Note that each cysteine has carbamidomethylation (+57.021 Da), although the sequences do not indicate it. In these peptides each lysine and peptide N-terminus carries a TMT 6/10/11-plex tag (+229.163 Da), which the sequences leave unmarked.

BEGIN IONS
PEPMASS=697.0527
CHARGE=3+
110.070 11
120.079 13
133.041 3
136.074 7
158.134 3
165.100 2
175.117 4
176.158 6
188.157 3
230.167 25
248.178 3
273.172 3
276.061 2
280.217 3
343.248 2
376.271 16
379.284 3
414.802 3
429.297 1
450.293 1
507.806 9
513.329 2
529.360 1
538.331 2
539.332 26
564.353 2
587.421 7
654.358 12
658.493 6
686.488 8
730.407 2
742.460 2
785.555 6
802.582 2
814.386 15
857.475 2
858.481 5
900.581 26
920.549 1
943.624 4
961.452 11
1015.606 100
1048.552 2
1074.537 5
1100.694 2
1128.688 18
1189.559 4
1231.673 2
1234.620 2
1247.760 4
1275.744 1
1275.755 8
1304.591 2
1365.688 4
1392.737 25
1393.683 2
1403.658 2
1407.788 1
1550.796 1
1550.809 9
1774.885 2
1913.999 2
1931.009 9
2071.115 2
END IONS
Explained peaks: 376.271 (y1), 539.332 (y2), 654.358 (y3), 814.386 (y4), 961.452 (y5), 1074.537 (y6), 1189.559 (y7), 1304.591 (y8), 1403.658 (y9), 587.421 (b1), 686.488 (b2), 785.555 (b3), 900.581 (b4), 1015.606 (b5), 1128.688 (b6), 1275.755 (b7), 1550.809 (b9), 658.493 (a2), 1100.694 (a6), 1247.760 (a7), 276.061 (int CD), 120.079 (imm(F)), 133.041 (imm(C(cam))), 136.074 (imm(Y)), 230.167 (whole tag)
Candidate: KVVDDIFCDYK, probability 99%
Mods: only the fixed ones
Chemical formula: C87[13C]12H156N17[15N]3O26S
Calculated monoisotopic mass: 2088.1534 Da
Mass error: -8.2 ppm
Explained intensity: 71%

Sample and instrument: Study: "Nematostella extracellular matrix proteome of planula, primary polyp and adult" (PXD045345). Biological source: Nematostella vectensis. Sample conditions: material: decellularized mesoglea (extracellular matrix). For digestion, trypsin was used. Analysis was carried out on Q Exactive.